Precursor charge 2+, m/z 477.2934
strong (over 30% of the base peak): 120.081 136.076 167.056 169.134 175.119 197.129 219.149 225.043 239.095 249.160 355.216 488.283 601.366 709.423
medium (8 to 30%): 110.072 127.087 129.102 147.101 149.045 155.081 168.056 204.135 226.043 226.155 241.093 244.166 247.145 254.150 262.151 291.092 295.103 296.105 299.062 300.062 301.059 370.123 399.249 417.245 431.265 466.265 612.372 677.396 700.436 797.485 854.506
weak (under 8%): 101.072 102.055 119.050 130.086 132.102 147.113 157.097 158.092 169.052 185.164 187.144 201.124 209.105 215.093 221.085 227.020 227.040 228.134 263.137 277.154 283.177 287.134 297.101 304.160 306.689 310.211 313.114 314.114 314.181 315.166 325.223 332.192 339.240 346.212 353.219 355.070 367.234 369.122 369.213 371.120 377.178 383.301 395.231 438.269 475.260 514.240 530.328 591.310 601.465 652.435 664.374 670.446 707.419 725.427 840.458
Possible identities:
1) VGPVIALER (0.99)
PTMs: none | Error: +1.8 ppm | Matched intensity: 28% | Cleavages seen: 8 of 8 | Precursor neutral mass: 952.572 Da | Stretches of unproven order: none
Interpreted peaks:
102.055,E immonium
129.102,a2
157.097,b2
158.092,y1-NH3
175.119,y1
226.155,a3
254.150,b3
287.134,y2-NH3
304.160,y2
310.211,int. PVI
325.223,a4
353.219,b4
367.234,int. GPVI
399.249,y7(2+)
417.245,y3
488.283,y4
601.366,y5
700.436,y6
797.485,y7
854.506,y8

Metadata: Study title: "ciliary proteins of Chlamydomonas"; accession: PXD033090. Species of origin: Chlamydomonas reinhardtii. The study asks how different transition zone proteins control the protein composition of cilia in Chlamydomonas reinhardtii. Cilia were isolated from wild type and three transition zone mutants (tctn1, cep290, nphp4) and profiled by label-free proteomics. Sample details: strain: 21gr (CC-1690, mt+); genotype: wild type; material: cilia. Digested with trypsin. Mass spectrometer Q Exactive HF, fragmentation HCD.